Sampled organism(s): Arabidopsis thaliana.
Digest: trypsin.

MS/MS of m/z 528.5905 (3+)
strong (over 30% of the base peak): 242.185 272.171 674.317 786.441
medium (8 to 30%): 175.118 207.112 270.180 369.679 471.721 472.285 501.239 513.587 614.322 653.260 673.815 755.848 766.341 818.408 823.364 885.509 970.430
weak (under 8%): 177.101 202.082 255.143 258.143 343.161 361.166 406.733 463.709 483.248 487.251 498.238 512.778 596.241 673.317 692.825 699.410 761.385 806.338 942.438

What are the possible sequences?
SNEHQGIGFLNDPR (confidence 0.99)

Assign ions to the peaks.
175.118 [y1]; 272.171 [y2]; 501.239 [y4]; 614.322 [y5]; 761.385 [y6]; 818.408 [y7]; 202.082 [b2]; 596.241 [b5]; 653.260 [b6]; 766.341 [b7]; 823.364 [b8]; 970.430 [b9]; 255.143 [y2-NH3]; 806.338 [b8-NH3]; 942.438 [a9]; 343.161 [LND internal]